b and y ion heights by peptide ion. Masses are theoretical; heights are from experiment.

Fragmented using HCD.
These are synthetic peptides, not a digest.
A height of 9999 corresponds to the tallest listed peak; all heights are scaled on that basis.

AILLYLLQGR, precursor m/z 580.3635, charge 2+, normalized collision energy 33
175.12 422 = y1 / 185.13 6738 = b2 / 232.14 1344 = y2 / 293.69 23 = y5^2+ / 298.21 6718 = b3 / 360.20 2065 = y3 / 375.22 297 = y6^2+ / 411.30 1047 = b4 /
431.76 74 = y7^2+ / 473.28 3803 = y4 / 488.30 66 = y8^2+ / 574.36 664 = b5 / 586.37 4582 = y5 / 687.44 288 = b6 / 749.43 9999 = y6 / 800.53 22 = b7 /
862.51 4736 = y7 / 975.60 3501 = y8

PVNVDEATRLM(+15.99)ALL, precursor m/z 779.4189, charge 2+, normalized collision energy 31
132.10 163 = y1 / 197.13 6445 = b2 / 245.19 933 = y2 / 311.17 9999 = b3 / 316.22 109 = y3 / 410.24 2856 = b4 / 417.25 145 = y7^2+ / 463.26 146 = y4 /
491.75 446 = b9^2+ / 525.27 2372 = b5 / 548.29 618 = b10^2+ / 621.81 3964 = b11^2+ / 654.31 568 = b6 / 657.33 6557 = b12^2+ / 713.87 1777 = b13^2+ / 725.35 531 = b7 /
732.44 779 = y6 / 833.49 1237 = y7 / 982.50 1000 = b9 / 1033.57 2319 = y9 / 1095.58 1014 = b10 / 1148.60 7074 = y10 / 1242.61 1455 = b11 / 1247.67 2135 = y11 /
1313.65 687 = b12 / 1361.71 6215 = y12 / 1460.78 922 = y13

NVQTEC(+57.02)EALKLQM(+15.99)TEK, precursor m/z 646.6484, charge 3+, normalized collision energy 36
147.11 5463 = y1 / 214.12 9081 = b2 / 342.18 1448 = b3 / 377.20 4253 = y3 / 447.24 1283 = y7^2+ / 524.24 3689 = y4 / 652.30 4484 = y5 / 683.84 3872 = y11^2+ /
748.36 1267 = y12^2+ / 765.38 9999 = y6 / 798.88 5175 = y13^2+ / 893.48 7446 = y7 / 1006.56 3794 = y8 / 1077.60 3747 = y9 / 1206.64 1146 = y10 / 1366.67 1614 = y11

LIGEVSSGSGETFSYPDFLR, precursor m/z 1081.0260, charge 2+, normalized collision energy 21
175.12 1170 = y1 / 227.18 726 = b2 / 284.20 243 = b3 / 288.20 650 = y2 / 413.24 1556 = b4 / 435.27 817 = y3 / 512.31 2281 = b5 / 550.30 293 = y4 /
599.34 904 = b6 / 647.35 9999 = y5 / 686.37 723 = b7 / 738.34 54 = y13^2+ / 743.39 570 = b8 / 781.86 103 = y14^2+ / 810.41 2309 = y6 / 825.38 248 = y15^2+ /
830.43 925 = b9 / 874.91 546 = y16^2+ / 887.45 308 = b10 / 897.45 2578 = y7 / 939.43 269 = y17^2+ / 967.94 2281 = y18^2+ / 1016.49 1222 = b11 / 1024.48 295 = y19^2+ /
1044.51 1446 = y8 / 1117.54 715 = b12 / 1145.56 1720 = y9 / 1264.61 738 = b13 / 1274.61 444 = y10 / 1331.63 1542 = y11 / 1351.64 827 = b14 / 1418.66 867 = y12 /
1475.68 1546 = y13 / 1514.70 1767 = b15 / 1562.71 1448 = y14 / 1649.74 2710 = y15 / 1726.78 109 = b17 / 1748.81 648 = y16 / 1873.85 119 = b18 / 1934.88 211 = y18 /
1986.93 139 = b19

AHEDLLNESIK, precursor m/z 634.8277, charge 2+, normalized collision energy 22
147.11 985 = y1 / 209.10 9999 = b2 / 260.20 379 = y2 / 338.15 2954 = b3 / 347.23 735 = y3 / 453.17 1048 = b4 / 466.26 76 = y8^2+ / 476.27 428 = y4 /
505.23 206 = b9^2+ / 566.26 1377 = b5 / 590.31 1349 = y5 / 599.31 5537 = y10^2+ / 679.34 1095 = b6 / 703.40 1512 = y6 / 793.38 273 = b7 / 816.48 898 = y7 /
922.43 550 = b8 / 931.51 2486 = y8 / 1009.46 389 = b9 / 1060.55 7890 = y9 / 1122.54 516 = b10

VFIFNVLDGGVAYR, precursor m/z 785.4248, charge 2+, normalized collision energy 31
175.12 1031 = y1 / 247.14 7465 = b2 / 338.18 377 = y2 / 360.23 2361 = b3 / 409.22 1228 = y3 / 507.30 347 = b4 / 508.29 330 = y4 / 565.31 342 = y5 /
621.34 965 = b5 / 622.33 4045 = y6 / 720.41 861 = b6 / 737.36 4594 = y7 / 850.44 9999 = y8 / 949.51 2898 = y9 / 1063.55 4924 = y10 / 1210.62 5576 = y11 /
1323.71 1898 = y12

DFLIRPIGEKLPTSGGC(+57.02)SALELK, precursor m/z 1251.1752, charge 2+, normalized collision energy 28
376.19 901 = b3 / 389.24 938 = y3 / 502.32 756 = y4 / 573.36 745 = y5 / 645.37 2534 = b5 / 820.42 735 = y7 / 855.51 1523 = b7 / 934.47 849 = y9 /
1000.52 1763 = b19^2+ / 1041.57 1319 = b9 / 1057.06 2502 = b20^2+ / 1063.59 818 = y20^2+ / 1120.13 790 = y21^2+ / 1121.58 9999 = b21^2+ / 1169.67 825 = b10 / 1178.12 7426 = b22^2+ /
1193.66 7904 = y22^2+ / 1219.60 5449 = y12 / 1282.75 3093 = b11

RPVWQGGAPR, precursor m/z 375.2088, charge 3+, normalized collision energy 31
136.59 185 = y2^2+ / 172.11 59 = y3^2+ / 175.12 1723 = y1 / 229.13 130 = y5^2+ / 254.16 3508 = b2 / 270.16 341 = b4^2+ / 272.17 2387 = y2 / 334.19 63 = b5^2+ /
343.21 633 = y3 / 353.23 6791 = b3 / 362.70 61 = b6^2+ / 400.23 2230 = y4 / 457.25 9999 = y5 / 539.31 2315 = b4 / 585.31 1631 = y6 / 667.37 180 = b5 /
724.39 58 = b6 / 771.39 59 = y7 / 781.41 107 = b7

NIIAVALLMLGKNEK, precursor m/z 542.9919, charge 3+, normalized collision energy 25
147.11 217 = y1 / 228.13 1743 = b2 / 276.16 38 = y2 / 341.22 429 = b3 / 390.20 84 = y3 / 410.22 41 = y7^2+ / 412.26 81 = b4 / 511.32 46 = b5 /
518.29 133 = y4 / 523.31 138 = y9^2+ / 558.83 519 = y10^2+ / 575.31 191 = y5 / 608.36 778 = y11^2+ / 643.88 3220 = y12^2+ / 688.40 241 = y6 / 700.42 9999 = y13^2+ /
756.96 310 = y14^2+ / 819.44 198 = y7 / 932.52 95 = y8 / 1045.61 54 = y9 / 1116.64 52 = y10